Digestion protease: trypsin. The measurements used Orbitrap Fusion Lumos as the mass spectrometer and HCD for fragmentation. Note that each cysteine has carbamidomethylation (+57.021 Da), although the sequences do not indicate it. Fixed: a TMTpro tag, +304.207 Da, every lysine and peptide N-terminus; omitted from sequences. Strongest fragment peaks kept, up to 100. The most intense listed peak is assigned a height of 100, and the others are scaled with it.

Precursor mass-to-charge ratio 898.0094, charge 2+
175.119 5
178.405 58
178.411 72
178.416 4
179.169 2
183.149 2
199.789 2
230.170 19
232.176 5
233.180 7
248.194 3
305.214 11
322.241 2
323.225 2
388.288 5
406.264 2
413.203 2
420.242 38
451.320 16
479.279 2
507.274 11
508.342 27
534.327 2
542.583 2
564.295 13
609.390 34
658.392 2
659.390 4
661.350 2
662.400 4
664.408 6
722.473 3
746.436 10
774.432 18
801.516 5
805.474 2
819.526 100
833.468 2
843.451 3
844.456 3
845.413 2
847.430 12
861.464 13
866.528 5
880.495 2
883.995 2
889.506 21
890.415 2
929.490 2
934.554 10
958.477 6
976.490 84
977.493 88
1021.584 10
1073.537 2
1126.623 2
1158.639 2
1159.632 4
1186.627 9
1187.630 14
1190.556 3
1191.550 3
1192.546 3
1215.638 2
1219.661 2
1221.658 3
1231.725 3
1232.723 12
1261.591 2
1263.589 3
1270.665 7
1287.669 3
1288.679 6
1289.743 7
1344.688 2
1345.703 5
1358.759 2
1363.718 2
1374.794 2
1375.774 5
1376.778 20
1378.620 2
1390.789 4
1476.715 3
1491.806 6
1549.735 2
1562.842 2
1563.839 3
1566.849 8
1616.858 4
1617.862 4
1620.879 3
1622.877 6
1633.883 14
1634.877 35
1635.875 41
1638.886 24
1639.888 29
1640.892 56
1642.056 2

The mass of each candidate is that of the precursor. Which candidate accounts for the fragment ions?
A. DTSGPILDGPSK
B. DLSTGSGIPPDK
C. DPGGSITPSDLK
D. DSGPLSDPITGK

Result: D, DSGPLSDPITGK. Matched b and y ion counts: 4 for A, 4 for B, 4 for C and 20 for D.

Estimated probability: 99%
Fragment ions:
  305.214 intact tag
  413.203 PLSD internal
  420.242 b1
  451.320 y1
  479.279 a2
  507.274 b2
  508.342 y2
  564.295 b3
  609.390 y3
  661.350 b4
  722.473 y4
  746.436 a5
  774.432 b5
  801.516 y5-H2O
  819.526 y5
  833.468 a6
  843.451 b6-H2O
  861.464 b6
  934.554 y6
  958.477 b7-H2O
  976.490 b7
  977.493 b7 M+1
  1021.584 y7
  1073.537 b8
  1158.639 a9
  1186.627 b9
  1231.725 y9
  1287.669 b10
  1344.688 b11
  1358.759 y11-NH3
  1375.774 y11